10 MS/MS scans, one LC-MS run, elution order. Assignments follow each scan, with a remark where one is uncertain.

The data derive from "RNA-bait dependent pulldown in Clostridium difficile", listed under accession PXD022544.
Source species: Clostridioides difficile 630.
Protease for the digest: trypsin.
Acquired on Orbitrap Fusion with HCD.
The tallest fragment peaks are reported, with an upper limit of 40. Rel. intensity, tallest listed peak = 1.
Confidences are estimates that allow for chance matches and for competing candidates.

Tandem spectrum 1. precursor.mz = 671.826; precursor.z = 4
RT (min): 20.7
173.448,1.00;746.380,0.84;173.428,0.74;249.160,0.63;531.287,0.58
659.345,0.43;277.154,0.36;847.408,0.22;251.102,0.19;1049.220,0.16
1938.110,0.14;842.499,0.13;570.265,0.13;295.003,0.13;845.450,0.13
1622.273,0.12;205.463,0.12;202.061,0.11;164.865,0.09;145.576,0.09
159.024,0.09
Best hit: YIVEKDNKSDDLTGNM[+15.9949]VSQGTTPR
ID confidence: low
Competing matches: none found
Fragment matches: 531.287: y5, 659.345: y6, 746.380: y7, 845.450: y8, 277.154: b2, 249.160: a2

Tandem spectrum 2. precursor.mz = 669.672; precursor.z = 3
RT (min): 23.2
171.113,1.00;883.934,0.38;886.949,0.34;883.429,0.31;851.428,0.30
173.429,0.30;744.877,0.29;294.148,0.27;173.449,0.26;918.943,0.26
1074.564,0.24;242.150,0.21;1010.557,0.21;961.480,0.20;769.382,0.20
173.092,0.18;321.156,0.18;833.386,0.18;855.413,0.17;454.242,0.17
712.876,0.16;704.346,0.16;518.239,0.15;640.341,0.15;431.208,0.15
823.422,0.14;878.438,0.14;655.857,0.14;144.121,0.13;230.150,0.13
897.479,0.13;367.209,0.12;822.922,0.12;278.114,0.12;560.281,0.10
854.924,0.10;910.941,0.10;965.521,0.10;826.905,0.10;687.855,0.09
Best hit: GLAGGYNSNVLKESVSHM[+15.9949]K
ID confidence: very high
Competing matches: none found
Backbone bonds with an ion: 12 of 18
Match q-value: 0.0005
Fragment matches: 294.148: y2, 431.208: y3, 518.239: y4, 704.346: y6, 833.386: y7, 961.480: y8, 1074.564: y9, 687.855: y12++, 744.877: y13++, 854.924: y15++, 883.429: y16++, 918.943: y17++, 171.113: b2, 242.150: b3, 230.150: y2-CH4SO, 367.209: y3-CH4SO, 454.242: y4-CH4SO, 640.341: y6-CH4SO, 769.382: y7-CH4SO, 897.479: y8-CH4SO, 1010.557: y9-CH4SO, 655.857: y12-CH4SO++, 712.876: y13-CH4SO++, 822.922: y15-CH4SO++, 851.428: y16-CH4SO++, 886.949: y17-CH4SO++, 278.114: internal YN, 823.422: y15-CH4SO++ 13C, 883.934: y16++ 13C

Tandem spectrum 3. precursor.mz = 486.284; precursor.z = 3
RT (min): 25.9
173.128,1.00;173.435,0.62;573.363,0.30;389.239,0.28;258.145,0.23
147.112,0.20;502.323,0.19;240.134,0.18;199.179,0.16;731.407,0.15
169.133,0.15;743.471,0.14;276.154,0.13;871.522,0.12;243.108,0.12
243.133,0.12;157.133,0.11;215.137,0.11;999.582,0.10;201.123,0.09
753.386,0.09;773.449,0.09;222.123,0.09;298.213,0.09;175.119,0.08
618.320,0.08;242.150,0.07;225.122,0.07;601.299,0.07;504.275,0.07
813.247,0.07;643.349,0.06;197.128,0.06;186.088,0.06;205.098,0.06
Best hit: SIEKQGAGIAILEK
ID confidence: very high
Competing matches: none found
Backbone bonds with an ion: 10 of 13
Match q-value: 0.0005
Fragment matches: 147.112: y1, 276.154: y2, 389.239: y3, 502.323: y4, 573.363: y5, 743.471: y7, 871.522: y9, 999.582: y10, 201.123: b2, 643.349: b6, 258.145: y2-H2O, 753.386: b8-H2O, 173.128: a2, 186.088: internal QG, 215.137: internal IE-CO, 225.122: internal IE-H2O, 242.150: internal AGI, 243.133: internal IE, 298.213: internal IAI

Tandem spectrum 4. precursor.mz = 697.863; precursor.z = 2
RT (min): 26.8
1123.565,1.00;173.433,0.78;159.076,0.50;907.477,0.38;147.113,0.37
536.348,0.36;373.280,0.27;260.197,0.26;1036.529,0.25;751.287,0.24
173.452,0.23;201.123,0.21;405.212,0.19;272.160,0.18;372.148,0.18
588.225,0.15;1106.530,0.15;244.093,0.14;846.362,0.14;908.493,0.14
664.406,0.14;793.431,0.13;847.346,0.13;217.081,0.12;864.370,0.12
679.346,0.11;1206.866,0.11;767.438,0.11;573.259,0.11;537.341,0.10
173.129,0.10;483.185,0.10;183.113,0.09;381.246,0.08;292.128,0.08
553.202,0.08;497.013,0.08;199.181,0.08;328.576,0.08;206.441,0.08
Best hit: SAISENEQYLIK
ID confidence: very high
Competing matches: none found
Backbone bonds with an ion: 9 of 11
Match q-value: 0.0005
Fragment matches: 147.113: y1, 260.197: y2, 373.280: y3, 536.348: y4, 664.406: y5, 907.477: y7, 1036.529: y8, 1123.565: y9, 159.076: b2, 272.160: b3, 1106.530: y9-NH3, 173.129: internal IS-CO, 183.113: internal IS-H2O, 201.123: internal IS, 217.081: internal SE, 244.093: internal EN, 292.128: internal QY, 372.148: internal NEQ, 405.212: internal QYL

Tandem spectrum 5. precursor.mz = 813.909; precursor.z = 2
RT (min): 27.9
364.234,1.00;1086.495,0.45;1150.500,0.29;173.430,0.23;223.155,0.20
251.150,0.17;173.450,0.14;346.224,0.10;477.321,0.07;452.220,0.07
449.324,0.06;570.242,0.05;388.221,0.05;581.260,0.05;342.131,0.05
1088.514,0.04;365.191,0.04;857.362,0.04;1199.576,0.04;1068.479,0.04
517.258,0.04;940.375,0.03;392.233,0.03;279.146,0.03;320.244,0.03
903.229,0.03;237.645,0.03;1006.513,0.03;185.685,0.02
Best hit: LLHIPDELDESAM[+15.9949]K
ID confidence: high
Competing matches: none found
Backbone bonds with an ion: 5 of 13
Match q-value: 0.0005
Fragment matches: 365.191: y3, 452.220: y4, 581.260: y5, 1150.500: y10, 364.234: b3, 477.321: b4, 388.221: y4-CH4SO, 1086.495: y10-CH4SO, 346.224: b3-H2O, 449.324: a4, 223.155: internal LH-CO, 251.150: internal LH, 342.131: internal PDE, 570.242: internal PDELD

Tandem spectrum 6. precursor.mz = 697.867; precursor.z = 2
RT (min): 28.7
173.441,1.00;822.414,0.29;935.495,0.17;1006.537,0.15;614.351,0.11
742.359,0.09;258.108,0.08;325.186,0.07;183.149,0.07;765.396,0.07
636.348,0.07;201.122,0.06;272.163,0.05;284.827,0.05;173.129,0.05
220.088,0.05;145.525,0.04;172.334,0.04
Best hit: STSLALGEAYINR
ID confidence: high
Competing matches: none found
Backbone bonds with an ion: 5 of 12
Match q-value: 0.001
Fragment matches: 636.348: y5, 765.396: y6, 822.414: y7, 935.495: y8, 1006.537: y9, 258.108: b3-H2O, 272.163: internal SLA

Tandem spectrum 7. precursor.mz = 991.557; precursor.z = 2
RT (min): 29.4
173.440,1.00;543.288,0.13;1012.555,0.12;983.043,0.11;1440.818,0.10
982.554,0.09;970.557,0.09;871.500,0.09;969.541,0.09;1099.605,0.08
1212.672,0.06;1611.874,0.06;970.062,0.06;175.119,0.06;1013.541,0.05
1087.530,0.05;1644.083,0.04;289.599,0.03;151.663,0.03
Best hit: ITRGDNIIEVGPGIGTLTR
ID confidence: high
Competing matches: none found
Backbone bonds with an ion: 7 of 18
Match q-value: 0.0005
Fragment matches: 175.119: y1, 871.500: y9, 970.557: y10, 1099.605: y11, 1212.672: y12, 1611.874: y16, 543.288: b5, 1012.555: b9, 982.554: p-H2O++, 983.043: p-NH3++

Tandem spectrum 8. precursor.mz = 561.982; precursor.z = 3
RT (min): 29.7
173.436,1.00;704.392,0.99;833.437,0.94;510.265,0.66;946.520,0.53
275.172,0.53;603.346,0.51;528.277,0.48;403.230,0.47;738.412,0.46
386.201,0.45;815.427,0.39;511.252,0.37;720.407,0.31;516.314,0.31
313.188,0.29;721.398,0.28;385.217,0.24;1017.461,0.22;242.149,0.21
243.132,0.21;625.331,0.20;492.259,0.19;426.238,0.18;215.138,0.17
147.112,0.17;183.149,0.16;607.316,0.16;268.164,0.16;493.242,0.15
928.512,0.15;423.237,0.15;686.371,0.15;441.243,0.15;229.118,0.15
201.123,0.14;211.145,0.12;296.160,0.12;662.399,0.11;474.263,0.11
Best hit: QAIQSPLLETSIQGAK
ID confidence: very high
Competing matches: none found
Backbone bonds with an ion: 12 of 15
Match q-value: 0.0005
Fragment matches: 147.112: y1, 275.172: y3, 403.230: y4, 516.314: y5, 603.346: y6, 704.392: y7, 833.437: y8, 946.520: y9, 686.371: y13++, 313.188: b3, 441.243: b4, 528.277: b5, 625.331: b6, 738.412: b7, 201.123: y2-NH3, 385.217: y4-H2O, 386.201: y4-NH3, 815.427: y8-H2O, 928.512: y9-H2O, 296.160: b3-NH3, 423.237: b4-H2O, 510.265: b5-H2O, 511.252: b5-NH3, 607.316: b6-H2O, 720.407: b7-H2O, 183.149: internal PL-CO, 211.145: internal PL, 215.138: internal LE-CO, 242.149: internal IQ, 243.132: internal LE, 426.238: internal IQSP

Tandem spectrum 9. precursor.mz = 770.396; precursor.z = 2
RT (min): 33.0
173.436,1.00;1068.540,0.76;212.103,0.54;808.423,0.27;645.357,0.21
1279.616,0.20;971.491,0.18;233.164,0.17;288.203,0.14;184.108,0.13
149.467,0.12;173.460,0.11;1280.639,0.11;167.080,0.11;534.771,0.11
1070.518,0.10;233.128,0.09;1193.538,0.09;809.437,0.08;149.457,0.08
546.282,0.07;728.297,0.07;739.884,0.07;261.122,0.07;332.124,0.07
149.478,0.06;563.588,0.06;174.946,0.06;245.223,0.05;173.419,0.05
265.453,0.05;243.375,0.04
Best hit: FLPNPYYVEELR
ID confidence: very high
Competing matches: none found
Backbone bonds with an ion: 7 of 11
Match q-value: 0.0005
Fragment matches: 288.203: y2, 546.282: y4, 645.357: y5, 808.423: y6, 971.491: y7, 1068.540: y8, 534.771: y8++, 1279.616: y10, 233.164: a2

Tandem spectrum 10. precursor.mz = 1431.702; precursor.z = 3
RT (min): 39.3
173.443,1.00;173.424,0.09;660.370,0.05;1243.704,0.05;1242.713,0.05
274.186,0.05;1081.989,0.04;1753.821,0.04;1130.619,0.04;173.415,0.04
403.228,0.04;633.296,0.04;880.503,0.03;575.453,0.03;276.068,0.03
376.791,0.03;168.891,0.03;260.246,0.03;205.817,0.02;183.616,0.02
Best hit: VKEETLAHFEETLEDFEDFVGDIEEVLQDIIKEEVR
ID confidence: low
Competing matches: none found
Fragment matches: 274.186: y2, 403.228: y3, 660.370: y5, 1242.713: y10, 1081.989: b18++, 1753.821: b15-H2O